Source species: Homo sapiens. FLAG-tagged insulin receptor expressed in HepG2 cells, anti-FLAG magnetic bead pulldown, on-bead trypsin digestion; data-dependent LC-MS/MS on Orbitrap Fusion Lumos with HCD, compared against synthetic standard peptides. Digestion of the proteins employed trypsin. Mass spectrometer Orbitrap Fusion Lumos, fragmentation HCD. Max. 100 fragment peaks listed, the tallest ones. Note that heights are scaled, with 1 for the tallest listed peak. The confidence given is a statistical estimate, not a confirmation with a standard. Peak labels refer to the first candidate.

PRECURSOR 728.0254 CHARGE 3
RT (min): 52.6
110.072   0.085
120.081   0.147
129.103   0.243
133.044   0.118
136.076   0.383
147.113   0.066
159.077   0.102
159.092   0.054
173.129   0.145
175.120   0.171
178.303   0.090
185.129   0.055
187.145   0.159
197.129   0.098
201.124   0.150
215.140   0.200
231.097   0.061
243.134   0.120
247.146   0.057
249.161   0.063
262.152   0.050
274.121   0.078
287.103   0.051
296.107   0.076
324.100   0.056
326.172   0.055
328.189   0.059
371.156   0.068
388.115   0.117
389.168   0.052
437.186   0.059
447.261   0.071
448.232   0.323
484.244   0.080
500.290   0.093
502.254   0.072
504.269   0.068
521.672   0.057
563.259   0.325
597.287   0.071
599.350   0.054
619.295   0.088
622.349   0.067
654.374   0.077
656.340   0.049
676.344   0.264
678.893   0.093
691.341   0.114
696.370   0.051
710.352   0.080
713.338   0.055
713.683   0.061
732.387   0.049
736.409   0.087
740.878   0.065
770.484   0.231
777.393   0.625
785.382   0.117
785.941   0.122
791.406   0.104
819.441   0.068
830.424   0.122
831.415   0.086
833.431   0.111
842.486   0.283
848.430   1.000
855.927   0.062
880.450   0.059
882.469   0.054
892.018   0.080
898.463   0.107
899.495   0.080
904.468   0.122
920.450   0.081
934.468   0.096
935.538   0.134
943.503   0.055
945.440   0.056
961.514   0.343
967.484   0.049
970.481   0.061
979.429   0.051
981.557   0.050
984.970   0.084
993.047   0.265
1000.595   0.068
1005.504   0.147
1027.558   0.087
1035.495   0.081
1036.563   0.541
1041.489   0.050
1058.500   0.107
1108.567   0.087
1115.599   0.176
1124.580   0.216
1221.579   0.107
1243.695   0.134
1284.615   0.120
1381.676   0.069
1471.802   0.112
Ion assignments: 133.044 imm C(cam); 136.076 imm Y; 159.092 imm W; 175.120 y1; 185.129 int LA; 215.140 a2; 243.134 b2; 262.152 y2; 274.121 int LC(cam); 296.107 int C(cam)Y-CO; 324.100 int C(cam)Y; 437.186 int LC(cam)Y; 448.232 y3; 563.259 y4; 656.340 b5; 676.344 y5; 777.393 y6; 785.382 b6; 830.424 y7-H2O; 848.430 y7; 880.450 b7-H2O; 898.463 b7; 943.503 y8-H2O; 961.514 y8; 970.481 y15(2+); 1058.500 b8; 1124.580 y9; 1284.615 y10
Peptide: IEK(cam)NNELC(cam)YLATIDWSR, probability 0.60; IEKNNE(cam)LC(cam)YLATIDWSR, probability 0.05; something unlisted, probability 0.35
The site of the modification is ambiguous.